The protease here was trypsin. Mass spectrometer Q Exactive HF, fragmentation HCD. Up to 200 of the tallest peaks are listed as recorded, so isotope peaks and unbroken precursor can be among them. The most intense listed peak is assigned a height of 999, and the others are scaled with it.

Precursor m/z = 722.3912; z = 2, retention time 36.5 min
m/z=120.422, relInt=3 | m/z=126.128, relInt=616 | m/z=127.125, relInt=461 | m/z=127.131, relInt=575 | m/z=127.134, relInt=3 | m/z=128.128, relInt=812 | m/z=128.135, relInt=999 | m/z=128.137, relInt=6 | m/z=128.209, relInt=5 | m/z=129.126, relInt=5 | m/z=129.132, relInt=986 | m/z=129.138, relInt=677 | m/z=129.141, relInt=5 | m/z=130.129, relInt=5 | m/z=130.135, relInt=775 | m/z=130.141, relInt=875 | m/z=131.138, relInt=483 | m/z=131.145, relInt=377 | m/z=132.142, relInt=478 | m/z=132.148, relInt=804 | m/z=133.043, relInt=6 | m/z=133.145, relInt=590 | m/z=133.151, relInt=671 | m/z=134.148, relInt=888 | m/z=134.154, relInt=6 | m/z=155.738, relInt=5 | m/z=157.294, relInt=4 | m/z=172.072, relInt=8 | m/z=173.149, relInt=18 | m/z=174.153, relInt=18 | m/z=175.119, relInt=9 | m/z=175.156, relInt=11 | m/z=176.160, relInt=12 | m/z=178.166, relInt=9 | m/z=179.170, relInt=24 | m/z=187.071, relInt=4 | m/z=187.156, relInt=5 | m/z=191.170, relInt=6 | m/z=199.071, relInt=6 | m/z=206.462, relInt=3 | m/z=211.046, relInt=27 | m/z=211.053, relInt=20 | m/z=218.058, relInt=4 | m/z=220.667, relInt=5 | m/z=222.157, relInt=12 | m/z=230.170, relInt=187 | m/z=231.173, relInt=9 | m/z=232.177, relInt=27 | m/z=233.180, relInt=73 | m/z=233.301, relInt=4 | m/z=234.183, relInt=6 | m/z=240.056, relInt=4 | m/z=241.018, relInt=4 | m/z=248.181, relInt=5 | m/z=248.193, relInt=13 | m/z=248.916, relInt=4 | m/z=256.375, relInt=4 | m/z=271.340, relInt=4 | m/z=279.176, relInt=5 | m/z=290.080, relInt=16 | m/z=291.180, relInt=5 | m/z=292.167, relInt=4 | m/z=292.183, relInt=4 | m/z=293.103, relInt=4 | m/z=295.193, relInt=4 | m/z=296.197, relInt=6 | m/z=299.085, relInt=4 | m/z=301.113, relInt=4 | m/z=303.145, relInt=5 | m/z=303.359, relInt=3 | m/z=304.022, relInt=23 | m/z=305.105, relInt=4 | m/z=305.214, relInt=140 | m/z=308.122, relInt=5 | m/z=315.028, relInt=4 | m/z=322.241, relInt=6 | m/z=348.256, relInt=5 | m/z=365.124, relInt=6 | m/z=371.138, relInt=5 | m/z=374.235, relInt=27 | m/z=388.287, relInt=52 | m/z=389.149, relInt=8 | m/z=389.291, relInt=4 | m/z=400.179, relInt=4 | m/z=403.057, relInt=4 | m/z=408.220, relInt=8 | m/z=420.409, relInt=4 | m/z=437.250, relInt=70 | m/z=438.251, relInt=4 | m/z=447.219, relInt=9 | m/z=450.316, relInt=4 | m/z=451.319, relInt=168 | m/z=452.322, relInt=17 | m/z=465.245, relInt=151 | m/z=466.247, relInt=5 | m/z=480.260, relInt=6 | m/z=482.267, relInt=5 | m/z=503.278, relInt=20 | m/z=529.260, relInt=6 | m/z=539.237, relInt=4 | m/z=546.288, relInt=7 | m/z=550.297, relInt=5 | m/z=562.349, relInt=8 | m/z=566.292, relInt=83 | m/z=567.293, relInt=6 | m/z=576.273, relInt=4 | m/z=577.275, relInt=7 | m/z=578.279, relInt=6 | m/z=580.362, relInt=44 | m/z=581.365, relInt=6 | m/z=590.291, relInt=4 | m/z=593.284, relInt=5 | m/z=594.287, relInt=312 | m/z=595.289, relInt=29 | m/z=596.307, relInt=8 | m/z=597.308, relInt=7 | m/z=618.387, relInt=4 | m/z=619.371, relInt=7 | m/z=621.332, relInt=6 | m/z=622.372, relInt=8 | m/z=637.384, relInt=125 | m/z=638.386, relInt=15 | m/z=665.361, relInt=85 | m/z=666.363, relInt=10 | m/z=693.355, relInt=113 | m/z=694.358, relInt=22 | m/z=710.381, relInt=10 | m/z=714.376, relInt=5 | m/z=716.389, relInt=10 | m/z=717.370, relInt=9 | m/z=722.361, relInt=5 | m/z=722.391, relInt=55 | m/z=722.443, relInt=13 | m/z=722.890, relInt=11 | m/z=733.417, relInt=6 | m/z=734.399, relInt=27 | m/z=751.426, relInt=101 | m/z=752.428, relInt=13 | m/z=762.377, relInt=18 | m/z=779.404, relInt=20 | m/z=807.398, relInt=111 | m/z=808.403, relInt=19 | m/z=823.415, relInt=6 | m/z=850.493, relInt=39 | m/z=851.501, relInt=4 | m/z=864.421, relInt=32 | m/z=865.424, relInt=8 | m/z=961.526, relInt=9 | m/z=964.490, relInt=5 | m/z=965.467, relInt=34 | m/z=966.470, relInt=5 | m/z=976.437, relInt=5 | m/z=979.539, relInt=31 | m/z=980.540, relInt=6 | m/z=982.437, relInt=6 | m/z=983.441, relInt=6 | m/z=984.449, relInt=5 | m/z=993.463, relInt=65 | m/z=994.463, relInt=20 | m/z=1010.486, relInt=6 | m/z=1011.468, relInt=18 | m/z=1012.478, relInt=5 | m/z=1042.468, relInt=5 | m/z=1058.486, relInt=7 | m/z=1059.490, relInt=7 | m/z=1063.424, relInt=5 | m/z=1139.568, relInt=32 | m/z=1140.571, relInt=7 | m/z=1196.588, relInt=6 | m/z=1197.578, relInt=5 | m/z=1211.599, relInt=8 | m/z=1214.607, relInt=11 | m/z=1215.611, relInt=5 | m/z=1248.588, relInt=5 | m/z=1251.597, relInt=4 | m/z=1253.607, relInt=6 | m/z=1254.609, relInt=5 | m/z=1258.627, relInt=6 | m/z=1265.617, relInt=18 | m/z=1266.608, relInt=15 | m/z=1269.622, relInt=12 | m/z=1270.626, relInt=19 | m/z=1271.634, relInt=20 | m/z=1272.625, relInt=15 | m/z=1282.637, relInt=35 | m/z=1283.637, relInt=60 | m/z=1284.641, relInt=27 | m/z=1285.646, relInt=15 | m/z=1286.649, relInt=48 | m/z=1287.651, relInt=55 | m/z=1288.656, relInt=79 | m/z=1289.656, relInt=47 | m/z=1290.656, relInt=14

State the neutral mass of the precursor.
1442.768 Da, obtained as 2 × (m/z − 1.00728).

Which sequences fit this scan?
{"[TMTpro]-C[Carbamidomethyl]EVNGEK[TMTpro]": 0.99}

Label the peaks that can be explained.
128.135,reporter
129.132,reporter
134.148,reporter
130.141,reporter
128.128,reporter
132.148,reporter
130.135,reporter
129.138,reporter
133.151,reporter
126.128,reporter
133.145,reporter
127.131,reporter
131.138,reporter
132.142,reporter
127.125,reporter
131.145,reporter
594.287,b2
451.319,y1
465.245,b1
305.214,intact tag
637.384,y3
693.355,b3
807.398,b4
751.426,y4
665.361,a3
566.292,a2
437.250,a1
993.463,b6
722.391,precursor^2
580.362,y2
850.493,y5
965.467,a6
864.421,b5
979.539,y6
595.289,b2 13C
734.399,y4-NH3
694.358,b3 13C
994.463,b6 13C
779.404,a4
808.403,b4 13C
452.322,y1 13C
638.386,y3 13C
752.428,y4 13C
722.890,precursor^2 13C
666.363,a3 13C
961.526,y6-H2O
562.349,y2-H2O
172.072,internal NG
865.424,b5 13C
619.371,y3-H2O
581.365,y2 13C
980.540,y6 13C
567.293,a2 13C
134.154,reporter
128.137,reporter
733.417,y4-H2O
133.043,imm C(cam)
466.247,b1 13C
129.141,reporter
966.470,a6 13C
129.126,reporter
130.129,reporter
976.437,b6-NH3
851.501,y5 13C
187.071,internal GE
438.251,a1 13C
301.113,internal NGE
576.273,b2-H2O
400.179,internal EVNG
127.134,reporter

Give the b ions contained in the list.
b1, b2, b3, b4, b5 and b6.

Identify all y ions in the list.
y1, y2, y3, y4, y5 and y6.

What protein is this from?
Glutathione peroxidase 1 (Gpx1, P04041), residues 113 to 119.